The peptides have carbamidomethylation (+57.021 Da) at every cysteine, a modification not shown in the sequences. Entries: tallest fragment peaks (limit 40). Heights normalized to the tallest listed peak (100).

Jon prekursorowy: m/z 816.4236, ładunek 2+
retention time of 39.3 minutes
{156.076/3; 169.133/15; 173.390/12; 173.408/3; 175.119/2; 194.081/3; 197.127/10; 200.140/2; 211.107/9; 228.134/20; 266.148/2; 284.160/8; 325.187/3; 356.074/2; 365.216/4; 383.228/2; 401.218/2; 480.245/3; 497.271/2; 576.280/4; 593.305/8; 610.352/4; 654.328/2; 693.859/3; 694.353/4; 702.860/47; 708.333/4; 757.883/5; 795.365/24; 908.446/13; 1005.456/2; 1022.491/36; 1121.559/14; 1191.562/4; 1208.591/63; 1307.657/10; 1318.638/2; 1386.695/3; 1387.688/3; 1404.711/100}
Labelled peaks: 169.133 is internal PV-CO, 175.119 is y1, 197.127 is internal PV, 200.140 is a2, 211.107 is b2-NH3, 228.134 is b2, 266.148 is internal PVS-H2O, 284.160 is internal PVS, 325.187 is b3, 383.228 is internal PVSV, 497.271 is internal PVSVN, 576.280 is y4-NH3, 593.305 is y4, 610.352 is b6, 654.328 is y11^2, 693.859 is y12-H2O^2, 694.353 is y12-NH3^2, 702.860 is y12^2, 708.333 is y5, 757.883 is y13-H2O^2, 795.365 is y6, 908.446 is y7, 1005.456 is y8-NH3, 1022.491 is y8, 1121.559 is y9, 1191.562 is y10-NH3, 1208.591 is y10, 1307.657 is y11, 1386.695 is y12-H2O, 1387.688 is y12-NH3, 1404.711 is y12
Peptide: VQPVSVNLSDW(+31.99)ISR (fairly high)
Molecular formula: C71H114N20O24
Theoretical neutral mass: 1630.8315 Da
Precursor error: +0.7 ppm
Intensity explained: 93%
Organism: Ferrimicrobium acidiphilum
Stretches of unproven order: V1-Q2, W11-S13

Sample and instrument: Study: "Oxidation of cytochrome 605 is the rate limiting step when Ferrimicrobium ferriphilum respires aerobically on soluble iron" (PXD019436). This one is from Ferrimicrobium acidiphilum DSM 19497. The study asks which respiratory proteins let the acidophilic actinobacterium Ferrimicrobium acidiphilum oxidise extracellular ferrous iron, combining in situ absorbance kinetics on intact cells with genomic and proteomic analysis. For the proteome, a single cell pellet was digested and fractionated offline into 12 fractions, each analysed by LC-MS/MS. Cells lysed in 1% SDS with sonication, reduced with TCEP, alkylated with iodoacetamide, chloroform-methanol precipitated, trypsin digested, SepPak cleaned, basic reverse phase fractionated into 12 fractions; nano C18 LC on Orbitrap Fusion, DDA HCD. The sample: run type: fraction series; strain: DSM 19497; material: cells; fraction: basic reverse phase fraction 02. Peptides were produced with trypsin as the protease. For these measurements the instrument was Orbitrap Fusion and fragmentation was done by HCD.